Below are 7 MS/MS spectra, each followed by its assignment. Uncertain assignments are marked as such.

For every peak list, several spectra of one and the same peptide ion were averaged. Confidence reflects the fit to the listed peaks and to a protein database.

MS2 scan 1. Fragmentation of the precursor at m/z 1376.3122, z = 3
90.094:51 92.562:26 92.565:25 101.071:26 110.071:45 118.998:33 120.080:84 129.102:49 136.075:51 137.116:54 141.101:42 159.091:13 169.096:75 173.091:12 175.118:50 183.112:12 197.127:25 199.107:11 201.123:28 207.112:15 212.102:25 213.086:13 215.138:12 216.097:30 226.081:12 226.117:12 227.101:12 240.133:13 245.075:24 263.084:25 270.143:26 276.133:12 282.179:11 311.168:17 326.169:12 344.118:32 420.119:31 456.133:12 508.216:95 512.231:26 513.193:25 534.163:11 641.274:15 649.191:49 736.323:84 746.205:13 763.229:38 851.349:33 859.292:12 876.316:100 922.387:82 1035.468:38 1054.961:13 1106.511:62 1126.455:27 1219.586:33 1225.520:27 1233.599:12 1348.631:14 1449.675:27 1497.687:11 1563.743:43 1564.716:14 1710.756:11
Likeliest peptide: C[Pyro-carbamidomethyl]FENDNIIHVSGKVNPADDIEVIN[Deamidated]TELALADLDTCER (0.90); C[Pyro-carbamidomethyl]FENDNIIHVSGKVN[Deamidated]PADDIEVINTELALADLDTCER (0.10)
Localization is not certain.
Modified residues: cyclised carbamidomethylation on C1 and deamidation on N24
Calculated mass: 4125.9147 Da
Species: Escherichia coli
Marked peaks under the best match:
175.118	y1
508.216	y4
736.323	y6
851.349	y7
922.387	y8
1035.468	y9
1106.511	y10
1219.586	y11
1348.631	y12
1449.675	y13
1564.716	y14
420.119	b3
534.163	b4
649.191	b5
763.229	b6
876.316	b7
1126.455	b9
1225.520	b10
1054.961	b19^2
746.205	b6-NH3
859.292	b7-NH3
263.084	a2
141.101	internal PA-CO
169.096	internal PA
212.102	internal NP
311.168	internal VNP
344.118	internal NDN
512.231	internal PADDI
641.274	internal PADDIE
110.071	imm. H
120.080	imm. F

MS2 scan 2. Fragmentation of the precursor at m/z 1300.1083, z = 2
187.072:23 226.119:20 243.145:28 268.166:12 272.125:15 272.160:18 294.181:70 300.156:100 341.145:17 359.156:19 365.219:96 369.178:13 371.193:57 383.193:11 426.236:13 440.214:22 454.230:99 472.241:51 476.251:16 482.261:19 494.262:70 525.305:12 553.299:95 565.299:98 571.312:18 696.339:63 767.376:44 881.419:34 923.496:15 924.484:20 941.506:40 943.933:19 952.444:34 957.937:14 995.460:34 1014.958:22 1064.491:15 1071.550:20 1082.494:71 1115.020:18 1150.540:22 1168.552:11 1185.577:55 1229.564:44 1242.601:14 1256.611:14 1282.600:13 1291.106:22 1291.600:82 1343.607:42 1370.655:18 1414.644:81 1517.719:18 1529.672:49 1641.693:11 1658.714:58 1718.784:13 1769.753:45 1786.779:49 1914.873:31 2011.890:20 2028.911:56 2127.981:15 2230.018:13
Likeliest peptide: DAIATVNKQEDANFSNNAMAEAFK (0.99)
Modified residues: none
Calculated mass: 2598.2020 Da
Species: Escherichia coli
Marked peaks:
294.181	y2
365.219	y3
494.262	y4
565.299	y5
696.339	y6
767.376	y7
881.419	y8
995.460	y9
1082.494	y10
1229.564	y11
1343.607	y12
1414.644	y13
1529.672	y14
1658.714	y15
1786.779	y16
1914.873	y17
957.937	y17^2
2028.911	y18
1014.958	y18^2
2127.981	y19
1064.491	y19^2
1115.020	y20^2
1150.540	y21^2
1242.601	y23^2
187.072	b2
300.156	b3
371.193	b4
472.241	b5
571.312	b6
941.506	b9
1185.577	b11
1256.611	b12
1370.655	b13
1517.719	b14
952.444	b18^2
476.251	y4-H2O
1641.693	y15-NH3
1769.753	y16-NH3
2011.890	y18-NH3
454.230	b5-H2O
553.299	b6-H2O
923.496	b9-H2O
924.484	b9-NH3
1168.552	b11-NH3
943.933	b18-NH3^2
272.160	a3
1291.106	p-H2O^2
1291.600	p-NH3^2
243.145	internal NK
272.125	internal AEA

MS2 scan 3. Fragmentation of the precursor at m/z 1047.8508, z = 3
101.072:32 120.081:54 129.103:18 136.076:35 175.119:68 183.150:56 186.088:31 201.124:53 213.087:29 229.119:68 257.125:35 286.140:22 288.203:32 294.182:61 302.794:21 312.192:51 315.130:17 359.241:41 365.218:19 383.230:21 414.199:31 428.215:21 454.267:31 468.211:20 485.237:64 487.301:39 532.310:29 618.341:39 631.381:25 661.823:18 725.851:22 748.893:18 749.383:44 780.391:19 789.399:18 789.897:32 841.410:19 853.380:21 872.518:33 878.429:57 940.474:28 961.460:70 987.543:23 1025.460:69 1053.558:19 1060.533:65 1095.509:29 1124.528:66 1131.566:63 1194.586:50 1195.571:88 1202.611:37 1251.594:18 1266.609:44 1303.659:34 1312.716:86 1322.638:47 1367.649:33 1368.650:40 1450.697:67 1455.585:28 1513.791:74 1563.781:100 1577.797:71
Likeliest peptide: DLANALDTSHGVGAQ[Deamidated]LPLTAAVM[Oxidation]EMMQALR (0.99)
Modified residues: deamidation on Q15 and oxidation on M23
Calculated mass: 3140.5304 Da
Species: Escherichia coli
Marked peaks:
175.119	y1
288.203	y2
359.241	y3
487.301	y4
618.341	y5
749.383	y6
878.429	y7
1025.460	y8
1124.528	y9
1195.571	y10
1266.609	y11
1367.649	y12
1577.797	y14
789.399	y14^2
229.119	b2
414.199	b4
485.237	b5
1095.509	b11
1194.586	b12
1251.594	b13
1322.638	b14
661.823	b14^2
961.460	y8-CH4SO
1060.533	y9-CH4SO
1131.566	y10-CH4SO
1202.611	y11-CH4SO
1303.659	y12-CH4SO
1513.791	y14-CH4SO
780.391	y14-H2O^2
468.211	b5-NH3
201.124	a2
186.088	internal AN
257.125	internal ANA
294.182	internal PLT-H2O
312.192	internal PLT
383.230	internal PLTA
454.267	internal PLTAA
101.072	imm. Q
789.897	y14^2 isotope
1368.650	y12 isotope

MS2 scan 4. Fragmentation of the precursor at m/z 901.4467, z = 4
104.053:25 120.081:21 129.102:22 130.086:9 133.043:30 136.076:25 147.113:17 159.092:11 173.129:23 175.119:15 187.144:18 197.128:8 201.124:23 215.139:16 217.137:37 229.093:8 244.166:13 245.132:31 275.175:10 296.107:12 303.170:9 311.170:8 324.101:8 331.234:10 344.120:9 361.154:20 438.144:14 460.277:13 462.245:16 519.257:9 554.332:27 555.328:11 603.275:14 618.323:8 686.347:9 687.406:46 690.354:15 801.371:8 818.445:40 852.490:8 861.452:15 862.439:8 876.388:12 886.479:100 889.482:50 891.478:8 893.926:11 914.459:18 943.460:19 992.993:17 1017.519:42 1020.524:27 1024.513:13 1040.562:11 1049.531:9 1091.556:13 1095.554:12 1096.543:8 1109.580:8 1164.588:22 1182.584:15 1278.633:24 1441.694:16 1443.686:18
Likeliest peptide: DKM[Oxidation]DAWLSGPNANKIEVVIANNDAMAMGAVEALK (0.85)
Modified residues: oxidation on M3
Calculated mass: 3601.7579 Da
Species: Escherichia coli
Marked peaks:
147.113	y1
331.234	y3
460.277	y4
687.406	y7
818.445	y8
889.482	y9
1020.524	y10
1091.556	y11
876.388	b7
893.926	b16^2
943.460	b17^2
992.993	b18^2
1049.531	b19^2
129.102	y1-H2O
130.086	y1-NH3
344.120	internal NND
104.053	imm. M
159.092	imm. W

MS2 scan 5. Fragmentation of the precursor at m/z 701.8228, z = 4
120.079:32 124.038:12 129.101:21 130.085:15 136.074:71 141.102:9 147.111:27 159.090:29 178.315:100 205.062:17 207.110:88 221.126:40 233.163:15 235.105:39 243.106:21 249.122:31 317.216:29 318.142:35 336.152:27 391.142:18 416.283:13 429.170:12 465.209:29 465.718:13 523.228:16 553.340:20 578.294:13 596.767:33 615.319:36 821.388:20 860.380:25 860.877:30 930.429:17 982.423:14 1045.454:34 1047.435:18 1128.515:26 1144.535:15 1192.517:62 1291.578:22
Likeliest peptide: AYTFIWGM[Oxidation]VGENQVFDDM[Oxidation]DHVAVK (0.85)
Modified residues: oxidation on M8 and oxidation on M18
Calculated mass: 2803.2622 Da
Species: Escherichia coli
Marked peaks:
147.111	y1
317.216	y3
416.283	y4
553.340	y5
930.429	y8
465.718	y8^2
1045.454	y9
523.228	y9^2
1192.517	y10
596.767	y10^2
1291.578	y11
860.380	y15^2
235.105	b2
336.152	b3
129.101	y1-H2O
130.085	y1-NH3
1128.515	y10-CH4SO
318.142	b3-H2O
465.209	b4-H2O
578.294	b5-H2O
821.388	b7-H2O
207.110	a2
205.062	internal GM[Oxidation]
221.126	internal TF-CO
243.106	internal NQ
249.122	internal TF
391.142	internal WGM[Oxidation]
429.170	internal GENQ
120.079	imm. F
136.074	imm. Y
159.090	imm. W
860.877	y15^2 isotope

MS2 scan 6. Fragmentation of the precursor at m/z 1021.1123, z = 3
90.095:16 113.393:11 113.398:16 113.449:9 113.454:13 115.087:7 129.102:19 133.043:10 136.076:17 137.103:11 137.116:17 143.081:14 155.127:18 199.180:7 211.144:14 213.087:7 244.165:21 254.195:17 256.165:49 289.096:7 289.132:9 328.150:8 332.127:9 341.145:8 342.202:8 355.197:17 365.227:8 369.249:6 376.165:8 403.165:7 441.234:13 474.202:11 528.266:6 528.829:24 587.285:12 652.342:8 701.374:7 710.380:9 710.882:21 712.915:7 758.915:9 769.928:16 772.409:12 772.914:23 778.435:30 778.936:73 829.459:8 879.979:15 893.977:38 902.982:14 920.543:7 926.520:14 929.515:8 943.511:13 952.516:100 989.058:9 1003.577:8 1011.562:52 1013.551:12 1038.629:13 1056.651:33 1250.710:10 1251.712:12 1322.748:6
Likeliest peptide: C[Carbamidomethyl]KSPDQYGDNCEVC[Carbamidomethyl]GATYSPTELIEPK (0.60)
Marked peaks:
244.165	y2
829.459	y7
926.520	y8
1013.551	y9
289.132	b2
376.165	b3
129.102	y1-H2O
355.197	y3-H2O
133.043	a1
136.076	imm. Y

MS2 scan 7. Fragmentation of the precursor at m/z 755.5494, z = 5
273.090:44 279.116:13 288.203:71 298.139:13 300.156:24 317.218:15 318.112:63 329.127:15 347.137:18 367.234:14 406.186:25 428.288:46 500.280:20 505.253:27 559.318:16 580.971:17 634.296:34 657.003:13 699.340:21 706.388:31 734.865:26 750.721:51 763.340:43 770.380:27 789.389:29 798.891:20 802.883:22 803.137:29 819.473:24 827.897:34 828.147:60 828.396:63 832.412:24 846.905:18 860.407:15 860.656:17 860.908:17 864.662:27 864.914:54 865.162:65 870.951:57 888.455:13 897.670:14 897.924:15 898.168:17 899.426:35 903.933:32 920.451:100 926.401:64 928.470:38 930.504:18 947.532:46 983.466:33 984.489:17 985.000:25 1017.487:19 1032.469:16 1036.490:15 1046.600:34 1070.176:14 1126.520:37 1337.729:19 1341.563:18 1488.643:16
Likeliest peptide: DAMFTTSSEN[Deamidated]REYC[Carbamidomethyl]IKPMNC[Carbamidomethyl]PGHVQIFNQGLK (0.85)
Modified residues: deamidation on N10, carbamidomethylation on C14 and carbamidomethylation on C20
Calculated mass: 3772.7106 Da
Species: Escherichia coli
Marked peaks:
317.218	y3
559.318	y5
706.388	y6
819.473	y7
947.532	y8
1046.600	y9
1337.729	y12
920.451	y16^2
1036.490	y26^3
1070.176	y27^3
318.112	b3
930.504	y8-NH3

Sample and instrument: This sample is of Escherichia coli origin. The data were collected using HCD fragmentation.